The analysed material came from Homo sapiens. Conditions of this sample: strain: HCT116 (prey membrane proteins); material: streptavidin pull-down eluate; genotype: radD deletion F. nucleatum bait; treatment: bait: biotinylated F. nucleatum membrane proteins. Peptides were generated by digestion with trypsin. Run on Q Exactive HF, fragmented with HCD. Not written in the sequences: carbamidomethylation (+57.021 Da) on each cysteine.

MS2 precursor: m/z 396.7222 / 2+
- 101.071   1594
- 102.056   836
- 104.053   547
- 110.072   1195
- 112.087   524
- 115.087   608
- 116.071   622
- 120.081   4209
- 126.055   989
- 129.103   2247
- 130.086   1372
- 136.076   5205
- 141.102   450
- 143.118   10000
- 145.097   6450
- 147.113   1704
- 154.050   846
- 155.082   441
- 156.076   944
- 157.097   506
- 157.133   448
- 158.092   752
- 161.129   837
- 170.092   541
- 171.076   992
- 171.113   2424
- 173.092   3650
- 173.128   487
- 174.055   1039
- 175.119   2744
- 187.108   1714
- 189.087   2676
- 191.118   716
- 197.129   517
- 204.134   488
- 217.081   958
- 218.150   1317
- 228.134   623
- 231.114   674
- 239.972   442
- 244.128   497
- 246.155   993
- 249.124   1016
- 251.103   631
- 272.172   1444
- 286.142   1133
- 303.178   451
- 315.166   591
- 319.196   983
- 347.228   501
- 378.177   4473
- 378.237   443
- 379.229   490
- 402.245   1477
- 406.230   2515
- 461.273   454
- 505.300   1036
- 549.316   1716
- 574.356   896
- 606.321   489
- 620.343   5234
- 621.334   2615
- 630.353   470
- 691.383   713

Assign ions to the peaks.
{"101.071": "Imm-Q", "112.087": "Imm-R-NH3", "120.081": "Imm-F", "145.097": "a2", "155.082": "b2-H2O", "158.092": "y1-NH3", "173.092": "b2", "175.119": "y1", "244.128": "b3", "303.178": "y2", "402.245": "y3", "549.316": "y4", "620.343": "y5", "691.383": "y6"}

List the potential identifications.
1. TAAFVQR: 0.99

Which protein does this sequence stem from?
Transmembrane protein 177 (TMEM177, Q53S58), residues 8 to 14.

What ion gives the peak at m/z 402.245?
What appears at m/z 402.245 is y3, namely the last 3 residues (VQR), charge 1+.

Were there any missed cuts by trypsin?
Missed cleavages: none.

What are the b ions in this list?
b2 and b3.